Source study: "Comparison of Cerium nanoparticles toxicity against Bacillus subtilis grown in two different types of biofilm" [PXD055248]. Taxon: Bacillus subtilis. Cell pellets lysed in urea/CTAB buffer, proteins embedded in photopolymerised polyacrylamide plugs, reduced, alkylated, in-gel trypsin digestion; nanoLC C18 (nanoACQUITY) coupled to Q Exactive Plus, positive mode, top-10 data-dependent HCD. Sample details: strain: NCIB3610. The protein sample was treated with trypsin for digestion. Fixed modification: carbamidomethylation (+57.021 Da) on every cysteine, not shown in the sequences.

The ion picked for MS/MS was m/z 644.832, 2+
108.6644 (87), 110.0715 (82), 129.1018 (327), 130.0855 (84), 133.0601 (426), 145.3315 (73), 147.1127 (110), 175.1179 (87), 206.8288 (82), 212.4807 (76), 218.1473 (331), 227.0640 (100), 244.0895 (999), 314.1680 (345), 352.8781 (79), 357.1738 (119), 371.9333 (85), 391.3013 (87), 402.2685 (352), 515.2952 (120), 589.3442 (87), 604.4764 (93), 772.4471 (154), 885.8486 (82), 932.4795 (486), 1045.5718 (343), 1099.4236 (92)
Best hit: DQICEAAVALAK, 99%
PTMs: only the fixed ones | Molecular formula: C54H93N15O19S | Explained intensity: 63% | Bonds covered: 6 of 11 | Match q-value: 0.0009 | Source protein: Pyruvate carboxylase (pyc, Q9KWU4) | Residues: 258-269 | Species: Bacillus subtilis | Measured neutral mass: 1287.649 Da | Order not shown by the fragments: D1-Q2, E5-V8, A9-L10
Peak identities:
129.1018	y1-H2O
130.0855	y1-NH3
147.1127	y1
218.1473	y2
227.0640	b2-NH3
244.0895	b2
357.1738	b3
402.2685	y4
772.4471	y8
932.4795	y9
1045.5718	y10